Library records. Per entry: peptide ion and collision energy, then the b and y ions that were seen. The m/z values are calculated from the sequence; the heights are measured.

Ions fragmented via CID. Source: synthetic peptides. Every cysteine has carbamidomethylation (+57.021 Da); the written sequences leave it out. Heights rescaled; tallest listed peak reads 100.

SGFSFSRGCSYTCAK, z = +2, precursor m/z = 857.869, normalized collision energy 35
292.13	6	b3
378.18	78	y3
379.16	16	b4
385.19	20	b7++
413.70	6	b8++
445.18	8	y7++
473.69	8	y8++
479.23	61	y4
493.71	6	b9++
526.23	14	b5
537.23	8	b10++
595.26	22	y10++
613.26	14	b6
618.76	10	b11++
642.29	31	y5
668.79	53	y11++
712.31	98	y12++
729.32	69	y6
749.30	14	b13++
769.36	61	b7
784.82	10	b14++
785.84	53	y13++
814.35	49	y14++
826.38	43	b8
889.35	8	y7
946.38	61	y8
986.41	67	b9
1073.45	53	b10
1102.48	31	y9
1189.51	49	y10
1236.51	100	b11
1336.58	24	y11
1337.56	98	b12
1423.61	14	y12
1497.59	55	b13
1568.63	78	b14
1570.68	10	y13

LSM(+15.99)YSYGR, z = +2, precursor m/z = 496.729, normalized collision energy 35
175.12	2	y1
201.12	13	b2
232.14	9	y2
348.16	13	b3
395.20	27	y3
396.67	97	y6++
440.19	41	y7++
482.24	52	y4
511.22	8	b4
598.25	6	b5
645.30	100	y5
761.32	2	b6
792.33	57	y6
879.37	26	y7

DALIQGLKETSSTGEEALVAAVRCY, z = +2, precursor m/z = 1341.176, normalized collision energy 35
413.24	2	b4
498.21	13	y3
541.30	3	b5
597.28	15	y4
598.32	13	b6
622.33	2	b12++
668.32	30	y5
669.33	12	y12++
711.40	12	b7
739.36	75	y6
838.42	42	y7
839.50	22	b8
857.41	2	y16++
951.51	39	y8
968.54	25	b9
972.00	2	b19++
985.98	7	y18++
1007.52	1	b20++
1022.55	50	y9
1043.04	7	b21++
1069.59	11	b10
1071.03	17	y20++
1135.06	8	y21++
1151.59	42	y10
1156.62	8	b11
1170.62	19	b23++
1191.60	30	y22++
1243.65	4	b12
1248.14	7	y23++
1250.64	11	b24++
1280.63	10	y11
1283.66	100	y24++
1344.70	2	b13
1401.72	1	b14
1438.70	30	y13
1525.73	36	y14
1530.76	9	b15
1612.76	48	y15
1659.81	9	b16
1713.81	67	y16
1730.84	5	b17
1842.85	65	y17
1843.93	76	b18
1943.00	12	b19
1970.95	36	y18

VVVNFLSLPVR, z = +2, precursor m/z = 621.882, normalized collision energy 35
199.14	10	b2
274.19	2	y2
298.21	6	b3
371.24	100	y3
412.26	9	b4
416.26	1	y7++
473.28	5	y8++
484.32	44	y4
522.81	42	y9++
559.32	23	b5
571.36	76	y5
572.35	22	y10++
672.41	20	b6
684.44	66	y6
759.44	10	b7
831.51	36	y7
872.52	39	b8
945.55	45	y8
1044.62	38	y9
1068.65	4	b10